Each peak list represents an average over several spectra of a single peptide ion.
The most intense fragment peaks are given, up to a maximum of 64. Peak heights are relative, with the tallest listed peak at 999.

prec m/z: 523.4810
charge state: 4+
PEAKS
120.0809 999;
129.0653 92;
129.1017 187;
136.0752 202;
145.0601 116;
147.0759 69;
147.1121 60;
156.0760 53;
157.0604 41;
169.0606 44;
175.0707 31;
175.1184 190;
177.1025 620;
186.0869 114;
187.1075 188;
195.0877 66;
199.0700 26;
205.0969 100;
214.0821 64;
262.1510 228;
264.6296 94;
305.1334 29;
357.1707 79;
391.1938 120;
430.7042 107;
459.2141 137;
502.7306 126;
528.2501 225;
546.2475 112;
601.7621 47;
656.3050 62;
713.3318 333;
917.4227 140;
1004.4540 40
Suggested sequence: GFGQHGSGSGQSSGFGQHESR
Estimated probability: 0.99
Other contenders: n/a
Molecular formula: C85H123N31O32
Explained intensity: 82%
Protein match: Filaggrin-2 (FLG2, Q5D862)
Stretches of unproven order: G1-F2, G3-Q11
Peak identities:
ion	m/z
imm. F	120.0809
int(GS)	145.0601
int(SS-CO)	147.0759
int(SS-H2O)	157.0604
int(SS)	175.0707
y1	175.1184
a2	177.1025
int(GQ)	186.0869
int(HG)	195.0877
b2	205.0969
y2	262.1510
y4++	264.6296
y6++	357.1707
y3	391.1938
y7++	430.7042
y8++	459.2141
y9++	502.7306
y4	528.2501
y10++	546.2475
y11-NH3++	601.7621
y5	656.3050
y6	713.3318
y8	917.4227
y9	1004.4540

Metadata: Species sampled: Homo sapiens. Precursors were fragmented using HCD.